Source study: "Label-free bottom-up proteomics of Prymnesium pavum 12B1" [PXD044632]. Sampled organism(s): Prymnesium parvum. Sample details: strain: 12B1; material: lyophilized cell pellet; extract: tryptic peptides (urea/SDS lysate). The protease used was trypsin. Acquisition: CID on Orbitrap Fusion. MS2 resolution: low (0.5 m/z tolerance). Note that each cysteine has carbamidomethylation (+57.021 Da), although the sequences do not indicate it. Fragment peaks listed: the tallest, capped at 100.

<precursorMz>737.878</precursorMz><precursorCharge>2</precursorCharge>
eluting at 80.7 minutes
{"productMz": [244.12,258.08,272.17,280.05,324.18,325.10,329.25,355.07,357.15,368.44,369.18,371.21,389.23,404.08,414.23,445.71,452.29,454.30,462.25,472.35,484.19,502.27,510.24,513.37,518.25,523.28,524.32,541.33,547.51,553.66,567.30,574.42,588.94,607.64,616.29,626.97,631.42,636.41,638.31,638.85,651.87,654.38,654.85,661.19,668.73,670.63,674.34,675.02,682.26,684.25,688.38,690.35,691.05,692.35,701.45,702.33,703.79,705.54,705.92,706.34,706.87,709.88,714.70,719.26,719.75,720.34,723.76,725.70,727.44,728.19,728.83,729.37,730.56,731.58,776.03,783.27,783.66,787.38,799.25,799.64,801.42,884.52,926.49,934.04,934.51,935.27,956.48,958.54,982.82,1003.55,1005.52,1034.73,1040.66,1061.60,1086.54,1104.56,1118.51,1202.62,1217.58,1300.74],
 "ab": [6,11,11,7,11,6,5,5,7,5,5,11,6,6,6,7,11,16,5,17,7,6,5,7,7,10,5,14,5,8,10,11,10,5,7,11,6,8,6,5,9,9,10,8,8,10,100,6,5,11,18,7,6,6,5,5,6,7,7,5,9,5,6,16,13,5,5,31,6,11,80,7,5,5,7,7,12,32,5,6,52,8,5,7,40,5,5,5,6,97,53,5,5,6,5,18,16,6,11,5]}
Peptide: GSVILAM[Oxidation]LPDTGER [very strong]
Mods: oxidation on M7 | Molecular formula: C62H107N17O22S | Intensity explained: 39% | Cleavages seen: 8 of 13 | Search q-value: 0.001 | Protein match: Tryptophan synthase beta chain-like PALP domain-containing protein (AB1Y20_009742, A0AB34K5D7) | Protein's organism: Prymnesium parvum | Measured neutral mass: 1473.741 Da | Residues whose order the peaks leave open: G1-V3, P9-D10, T11-E13
Matched peaks: 244.12 is b3+, 329.25 is a4+, 357.15 is b4+, 452.29 is b5-H2O+, 462.25 is y4+, 513.37 is a6+, 523.28 is b6-H2O+, 541.33 is b6+, 616.29 is y11++, 674.34 is y6+, 688.38 is b7+, 728.83 is precursor-H2O++, 787.38 is y7+, 801.42 is b8+, 934.51 is y8+, 1005.52 is y9+, 1086.54 is a11+, 1118.51 is y10+, 1300.74 is b13+